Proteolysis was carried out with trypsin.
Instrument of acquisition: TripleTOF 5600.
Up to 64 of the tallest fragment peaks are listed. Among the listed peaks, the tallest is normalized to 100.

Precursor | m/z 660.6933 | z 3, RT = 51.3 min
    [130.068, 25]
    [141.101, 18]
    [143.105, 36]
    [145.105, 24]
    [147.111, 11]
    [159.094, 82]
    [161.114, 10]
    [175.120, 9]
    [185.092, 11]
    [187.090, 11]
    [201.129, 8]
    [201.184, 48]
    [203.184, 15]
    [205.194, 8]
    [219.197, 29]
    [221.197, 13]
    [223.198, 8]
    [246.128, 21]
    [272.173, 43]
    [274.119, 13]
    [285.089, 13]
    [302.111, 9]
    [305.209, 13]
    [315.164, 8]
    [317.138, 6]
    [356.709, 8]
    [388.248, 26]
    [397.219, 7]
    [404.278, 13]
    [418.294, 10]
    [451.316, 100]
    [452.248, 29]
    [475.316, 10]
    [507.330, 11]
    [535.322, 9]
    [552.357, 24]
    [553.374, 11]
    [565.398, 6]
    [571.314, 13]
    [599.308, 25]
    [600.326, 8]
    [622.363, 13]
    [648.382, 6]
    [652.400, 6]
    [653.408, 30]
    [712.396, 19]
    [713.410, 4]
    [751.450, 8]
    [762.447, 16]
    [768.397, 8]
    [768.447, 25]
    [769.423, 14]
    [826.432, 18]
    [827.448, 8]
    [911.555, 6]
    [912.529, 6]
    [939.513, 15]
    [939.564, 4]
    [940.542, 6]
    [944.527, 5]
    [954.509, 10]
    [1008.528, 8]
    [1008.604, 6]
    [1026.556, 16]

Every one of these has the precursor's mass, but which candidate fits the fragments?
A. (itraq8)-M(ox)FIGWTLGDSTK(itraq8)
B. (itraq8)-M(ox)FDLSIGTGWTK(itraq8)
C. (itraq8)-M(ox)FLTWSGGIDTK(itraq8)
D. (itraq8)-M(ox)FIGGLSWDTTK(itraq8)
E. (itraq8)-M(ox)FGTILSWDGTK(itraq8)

Candidate D. Compare the matched b and y ions: 6 for A, 4 for B, 5 for C, 12 for D and 4 for E.

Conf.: 0.99
Peaks accounted for: immonium W (159.094); tag ion (305.209); internal-GGLS (315.164); y1 (451.316); b1 (452.248); y2 (552.357); a2 (571.314); b2 (599.308); y3 (653.408); b3 (712.396); y4 (768.447); b4 (769.423); b5 (826.432); b6 (939.513); y5 (954.509); b7-H2O (1008.528); b7 (1026.556)